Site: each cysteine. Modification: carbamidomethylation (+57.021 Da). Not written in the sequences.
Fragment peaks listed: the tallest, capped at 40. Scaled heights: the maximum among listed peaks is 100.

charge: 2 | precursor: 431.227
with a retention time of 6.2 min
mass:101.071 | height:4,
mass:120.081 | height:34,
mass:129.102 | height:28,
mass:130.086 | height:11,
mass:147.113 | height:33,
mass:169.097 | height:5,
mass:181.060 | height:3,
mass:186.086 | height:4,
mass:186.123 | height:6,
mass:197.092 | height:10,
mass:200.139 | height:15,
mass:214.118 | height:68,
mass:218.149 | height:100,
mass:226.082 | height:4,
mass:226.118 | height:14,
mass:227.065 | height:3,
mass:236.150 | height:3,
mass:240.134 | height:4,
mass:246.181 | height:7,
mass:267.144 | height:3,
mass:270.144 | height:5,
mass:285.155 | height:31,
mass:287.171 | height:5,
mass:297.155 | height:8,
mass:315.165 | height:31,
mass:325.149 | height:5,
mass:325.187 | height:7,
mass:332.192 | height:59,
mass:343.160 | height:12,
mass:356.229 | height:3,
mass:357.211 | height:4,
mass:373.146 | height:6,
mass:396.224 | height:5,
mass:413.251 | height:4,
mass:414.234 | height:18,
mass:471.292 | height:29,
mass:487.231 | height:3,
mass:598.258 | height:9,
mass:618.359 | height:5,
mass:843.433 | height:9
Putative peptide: QDFPQVK [98%]
Calculated mass: 860.4392 Da | Backbone bonds with an ion: 4 of 6
Identified fragments: 101.071 is a1; 120.081 is immonium F; 129.102 is y1-18; 130.086 is y1-17; 147.113 is y1; 226.082 is b2-18; 227.065 is b2-17; 236.150 is y4(2+); 246.181 is y2; 325.187 is internal-PQV; 356.229 is y3-18; 357.211 is y3-17; 373.146 is b3-18; 471.292 is y4; 598.258 is b5-18; 618.359 is y5

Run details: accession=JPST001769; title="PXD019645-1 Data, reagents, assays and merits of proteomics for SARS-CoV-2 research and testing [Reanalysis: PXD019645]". enzyme=trypsin. The instrument used was Orbitrap Fusion Lumos.